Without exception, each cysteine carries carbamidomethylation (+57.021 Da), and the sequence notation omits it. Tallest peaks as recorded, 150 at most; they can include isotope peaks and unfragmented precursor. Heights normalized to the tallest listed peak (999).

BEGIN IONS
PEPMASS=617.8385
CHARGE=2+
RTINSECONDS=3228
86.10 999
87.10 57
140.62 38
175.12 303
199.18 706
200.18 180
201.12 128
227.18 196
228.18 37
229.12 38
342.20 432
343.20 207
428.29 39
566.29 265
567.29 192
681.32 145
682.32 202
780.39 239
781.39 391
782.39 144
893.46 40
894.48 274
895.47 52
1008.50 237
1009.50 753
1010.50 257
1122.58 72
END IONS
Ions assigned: 175.12 y1 +R, 566.29 y4 +YLD, 681.32 y5 +D, 780.39 y6 +V, 1008.50 y8 +DI, 227.18 b2 +LL, 342.20 b3 +D, 199.18 a2, 201.12 int. LD-CO, 229.12 int. LD, 86.10 imm L/I, 87.10 imm L/I M+1, 200.18 a2 M+1, 228.18 b2 M+1, 343.20 b3 M+1, 567.29 y4 M+1
Top candidate: LLDIVDYLDR
How sure: 0.99
Other candidates: nothing close
Modified residues: none
Elemental formula: C56H91N13O18
Intensity explained: 66%
Backbone bonds with an ion: 6 of 9
From protein: Sugar ABC transporter ATPase (RAM_03775, A0A9R0NRI2)
Order not shown by the fragments: Y7-D9

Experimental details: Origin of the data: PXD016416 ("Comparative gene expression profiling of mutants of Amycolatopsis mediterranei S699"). The sample comes from Amycolatopsis mediterranei S699. Recorded for this sample: material: cells. The proteins were cleaved with trypsin. Source instrument: Q Exactive.